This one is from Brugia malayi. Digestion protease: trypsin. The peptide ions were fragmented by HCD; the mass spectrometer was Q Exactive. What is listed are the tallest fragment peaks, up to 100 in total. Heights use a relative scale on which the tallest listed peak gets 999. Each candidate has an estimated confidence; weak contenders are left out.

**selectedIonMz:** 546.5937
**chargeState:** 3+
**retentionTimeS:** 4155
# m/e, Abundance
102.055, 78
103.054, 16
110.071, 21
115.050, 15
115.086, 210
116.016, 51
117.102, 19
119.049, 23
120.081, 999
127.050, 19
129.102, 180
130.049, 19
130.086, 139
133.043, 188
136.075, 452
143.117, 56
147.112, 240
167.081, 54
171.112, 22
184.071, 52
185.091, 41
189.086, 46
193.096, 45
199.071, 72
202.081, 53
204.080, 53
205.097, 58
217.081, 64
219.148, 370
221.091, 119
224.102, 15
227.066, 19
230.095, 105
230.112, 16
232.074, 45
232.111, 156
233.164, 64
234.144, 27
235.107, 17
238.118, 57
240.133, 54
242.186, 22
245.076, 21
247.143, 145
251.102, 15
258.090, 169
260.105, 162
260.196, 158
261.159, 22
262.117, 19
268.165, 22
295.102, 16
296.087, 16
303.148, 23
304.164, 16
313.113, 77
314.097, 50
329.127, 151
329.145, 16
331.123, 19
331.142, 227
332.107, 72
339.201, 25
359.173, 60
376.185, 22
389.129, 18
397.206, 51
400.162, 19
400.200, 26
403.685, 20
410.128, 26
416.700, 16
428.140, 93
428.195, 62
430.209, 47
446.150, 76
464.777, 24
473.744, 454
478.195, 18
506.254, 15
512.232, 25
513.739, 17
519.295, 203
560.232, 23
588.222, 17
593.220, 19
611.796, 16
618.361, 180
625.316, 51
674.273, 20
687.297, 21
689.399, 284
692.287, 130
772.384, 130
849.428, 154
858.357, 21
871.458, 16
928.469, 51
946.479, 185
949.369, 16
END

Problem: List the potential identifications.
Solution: VFGGSEDPC[Carbamidomethyl]AVC[Carbamidomethyl]VLK
Certainty: near certain

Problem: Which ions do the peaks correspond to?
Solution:
120.081 → Imm-F
473.744 → y_8^2
219.148 → a_2
689.399 → y_6
147.112 → y_1
331.142 → int(C[Carbamidomethyl]AV)
519.295 → y_4
133.043 → Imm-C(cam)
946.479 → y_8
618.361 → y_5
129.102 → y_1-H2O
258.090 → int(PC[Carbamidomethyl])
260.105 → int(VC[Carbamidomethyl])
260.196 → y_2
232.111 → int(VC[Carbamidomethyl]-CO)
849.428 → y_7
329.127 → int(PC[Carbamidomethyl]A)
247.143 → b_2
130.086 → y_1-NH3
692.287 → b_7
230.095 → int(PC[Carbamidomethyl]-CO)
102.055 → Imm-E
199.071 → int(SE-H2O)
332.107 → int(SED)
217.081 → int(SE)
428.195 → int(PC[Carbamidomethyl]AV)
359.173 → int(VC[Carbamidomethyl]V)
205.097 → int(FG)
143.117 → int(AV-CO)
202.081 → int(GGS)
204.080 → int(C[Carbamidomethyl]A-CO)
184.071 → int(GGS-H2O)
314.097 → int(SED-H2O)
430.209 → b_5-H2O
189.086 → int(SE-CO)
232.074 → int(C[Carbamidomethyl]A)
171.112 → int(AV)
242.186 → y_2-H2O
245.076 → int(ED)
687.297 → int(PC[Carbamidomethyl]AVC[Carbamidomethyl]V)
674.273 → b_7-H2O
262.117 → int(FGG)
331.123 → int(GGSE)
227.066 → int(ED-H2O)
389.129 → int(GSED)
588.222 → int(PC[Carbamidomethyl]AVC[Carbamidomethyl])
949.369 → b_9
304.164 → b_3
115.050 → int(GG)
Likely also present: YGVFLDYSK (2+), giving b_2 221.091, y_2 234.144, y_3 397.206, y_4 512.232, y_5 625.316, y_6 772.384, y_7 871.458, y_8 928.469